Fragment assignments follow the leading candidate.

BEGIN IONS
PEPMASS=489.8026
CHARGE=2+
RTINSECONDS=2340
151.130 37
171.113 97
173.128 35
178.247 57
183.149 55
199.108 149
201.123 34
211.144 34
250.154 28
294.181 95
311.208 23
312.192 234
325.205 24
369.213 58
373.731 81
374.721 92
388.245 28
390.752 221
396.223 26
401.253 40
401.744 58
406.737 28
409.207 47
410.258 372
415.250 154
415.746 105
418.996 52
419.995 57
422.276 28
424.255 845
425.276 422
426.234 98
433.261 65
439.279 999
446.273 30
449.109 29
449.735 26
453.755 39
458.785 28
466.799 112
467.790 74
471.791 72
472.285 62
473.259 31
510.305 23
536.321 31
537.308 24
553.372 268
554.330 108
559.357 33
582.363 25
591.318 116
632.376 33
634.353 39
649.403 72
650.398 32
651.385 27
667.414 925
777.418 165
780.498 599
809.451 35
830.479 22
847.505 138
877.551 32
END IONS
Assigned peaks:
mz,ion
171.11,a2
183.15,internal PI-CO
199.11,b2
211.14,internal PI
294.18,b3-H2O
312.19,b3
374.72,b7^2+
390.75,y7^2+
409.21,b4-NH3
415.25,b8-H2O^2+
415.75,b8-NH3^2+
422.28,internal KPPV
424.26,b8^2+
425.28,y4
426.23,b4
439.28,y8^2+
536.32,b5-H2O
537.31,b5-NH3
553.37,y5
554.33,b5
634.35,b6-NH3
651.39,b6
667.41,y6
780.50,y7
830.48,b8-NH3
847.51,b8
877.55,y8
Best hit: TPINKPPVL [99%]
Elemental formula: C46H79N11O12 | Matched intensity: 73% | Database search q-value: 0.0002 | Species: Homo sapiens | Measured neutral mass: 977.591 Da | Stretches of unproven order: none

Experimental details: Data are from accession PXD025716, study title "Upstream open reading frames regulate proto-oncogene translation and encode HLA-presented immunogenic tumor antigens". Source organism: Homo sapiens. Sample conditions: material: CD34-enriched hematopoietic progenitor cells from mobilized blood; clinical group: benign (no hematological malignancy); extract: HLA class I peptides (W6/32 immunoaffinity); method: nano-LC-MS/MS, Orbitrap Fusion Lumos, CID, positive. Data were acquired on peptides that had not been treated with a protease. Fragmentation mode: CID.